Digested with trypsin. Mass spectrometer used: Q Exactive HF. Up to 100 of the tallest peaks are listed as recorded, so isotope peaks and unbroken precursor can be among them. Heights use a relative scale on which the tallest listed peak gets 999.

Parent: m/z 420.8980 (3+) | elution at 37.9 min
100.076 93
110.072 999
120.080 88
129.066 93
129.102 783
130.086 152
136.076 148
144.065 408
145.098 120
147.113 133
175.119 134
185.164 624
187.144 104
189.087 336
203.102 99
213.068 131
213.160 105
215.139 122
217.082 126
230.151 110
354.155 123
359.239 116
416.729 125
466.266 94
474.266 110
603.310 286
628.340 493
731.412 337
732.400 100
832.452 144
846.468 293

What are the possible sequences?
DTIVTKEDALR
Assignment confidence: 99%
Runners-up: none close

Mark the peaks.
mz,ion
175.119,y1
189.087,a2
217.082,b2
359.239,y3
416.729,y7^2
466.266,y8^2
474.266,y4
603.310,y5
832.452,y7

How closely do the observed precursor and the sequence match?
The calculated m/z equals 420.8980; accordingly, the error equals 0.0 ppm.

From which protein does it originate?
DNA-directed RNA polymerase subunit beta (NMQ05_03935, A0ACD4B8C8, Microbacterium maritypicum), residues 253 to 263 (other genes whose proteins hold it: 1).

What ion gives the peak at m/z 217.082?
m/z 217.082 corresponds to b2, i.e. the first 2 residues (DT), charge 1+.

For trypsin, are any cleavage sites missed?
Uncut after K6; total 1.